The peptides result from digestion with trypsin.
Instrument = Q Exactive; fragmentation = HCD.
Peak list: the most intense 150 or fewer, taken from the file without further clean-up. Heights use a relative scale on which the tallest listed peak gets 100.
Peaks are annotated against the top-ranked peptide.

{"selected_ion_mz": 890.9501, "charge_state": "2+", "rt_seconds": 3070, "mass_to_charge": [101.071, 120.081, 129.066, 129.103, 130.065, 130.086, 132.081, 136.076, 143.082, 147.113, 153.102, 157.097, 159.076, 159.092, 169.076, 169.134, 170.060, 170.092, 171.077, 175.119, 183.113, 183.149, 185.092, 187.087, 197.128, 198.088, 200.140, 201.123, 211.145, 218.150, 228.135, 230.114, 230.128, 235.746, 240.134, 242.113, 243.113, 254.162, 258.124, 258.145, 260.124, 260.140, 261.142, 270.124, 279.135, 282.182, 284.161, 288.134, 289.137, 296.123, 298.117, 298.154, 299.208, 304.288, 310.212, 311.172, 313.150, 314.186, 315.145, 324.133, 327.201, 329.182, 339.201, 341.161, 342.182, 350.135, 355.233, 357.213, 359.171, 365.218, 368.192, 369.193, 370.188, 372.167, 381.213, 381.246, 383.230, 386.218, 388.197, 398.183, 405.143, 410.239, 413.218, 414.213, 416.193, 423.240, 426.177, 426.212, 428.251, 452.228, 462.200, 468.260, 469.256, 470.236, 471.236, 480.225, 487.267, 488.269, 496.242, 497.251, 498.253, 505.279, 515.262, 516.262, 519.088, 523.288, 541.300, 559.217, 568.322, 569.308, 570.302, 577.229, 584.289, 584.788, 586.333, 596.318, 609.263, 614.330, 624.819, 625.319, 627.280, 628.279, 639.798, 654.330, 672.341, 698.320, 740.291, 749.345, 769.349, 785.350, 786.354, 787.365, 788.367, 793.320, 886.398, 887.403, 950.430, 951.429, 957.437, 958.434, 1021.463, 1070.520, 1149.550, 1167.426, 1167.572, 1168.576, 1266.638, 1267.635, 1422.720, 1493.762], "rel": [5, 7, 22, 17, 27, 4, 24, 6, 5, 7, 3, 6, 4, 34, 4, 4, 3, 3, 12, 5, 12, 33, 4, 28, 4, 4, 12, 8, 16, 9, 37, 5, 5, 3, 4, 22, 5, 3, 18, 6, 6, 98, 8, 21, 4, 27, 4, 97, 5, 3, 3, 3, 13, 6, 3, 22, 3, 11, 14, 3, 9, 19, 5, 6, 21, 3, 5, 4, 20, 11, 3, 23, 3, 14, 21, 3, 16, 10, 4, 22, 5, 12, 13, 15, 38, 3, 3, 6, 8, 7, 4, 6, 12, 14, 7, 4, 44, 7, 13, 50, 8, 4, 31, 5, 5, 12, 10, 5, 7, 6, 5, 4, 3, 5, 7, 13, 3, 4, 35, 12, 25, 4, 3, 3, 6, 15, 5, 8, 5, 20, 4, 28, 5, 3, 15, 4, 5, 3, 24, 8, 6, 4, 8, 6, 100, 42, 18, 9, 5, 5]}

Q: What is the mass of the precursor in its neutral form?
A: 1779.886 Da, the result of (m/z minus 1.00728) times 2.

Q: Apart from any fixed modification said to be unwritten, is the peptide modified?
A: No, nothing to report.

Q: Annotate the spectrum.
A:
  147.113 y1
  218.150 y2
  381.213 y3
  496.242 y4
  627.280 y5
  698.320 y6
  785.350 y7
  886.398 y8
  957.437 y9
  1070.520 y10
  1167.572 y11
  584.289 y11++
  1266.638 y12
  1422.720 y14
  1493.762 y15
  288.134 b2
  359.171 b3
  416.193 b4
  515.262 b5
  614.330 b6
  129.103 y1-H2O
  130.086 y1-NH3
  200.140 y2-H2O
  201.123 y2-NH3
  624.819 y12-H2O++
  270.124 b2-H2O
  341.161 b3-H2O
  398.183 b4-H2O
  497.251 b5-H2O
  596.318 b6-H2O
  260.140 a2
  388.197 a4
  487.267 a5
  586.333 a6
  101.071 int AG-CO
  129.066 int AG
  157.097 int GV
  159.076 int SA
  169.134 int VP-CO
  183.149 int PI-CO
  197.128 int VP
  211.145 int PI
  228.135 int AGV
  230.128 int WA-CO
  242.113 int ATS-H2O
  258.124 int WA
  260.124 int ATS
  282.182 int PIA
  310.212 int VPI
  315.145 int WAG
  327.201 int AGVV
  350.135 int DYA
  383.230 int PIAT
  405.143 int SAMD
  414.213 int WAGV
  541.300 int PIATSA
  136.076 imm. Y
  159.092 imm. W
  261.142 a2 isotope
  289.137 b2 isotope
  488.269 a5 isotope
  498.253 b5-H2O isotope
  516.262 b5 isotope
  584.788 y11++ isotope
  625.319 y12-H2O++ isotope
  628.279 y5 isotope
  786.354 y7 isotope
  887.403 y8 isotope
  958.434 y9 isotope
  1168.576 y11 isotope
  1267.635 y12 isotope

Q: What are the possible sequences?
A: TWAGVVPIATSAMDYAK (99%)

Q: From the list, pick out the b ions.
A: b2, b3, b4, b5 and b6.

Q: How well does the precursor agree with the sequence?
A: Calculated m/z: 890.9506; error: -0.5 ppm.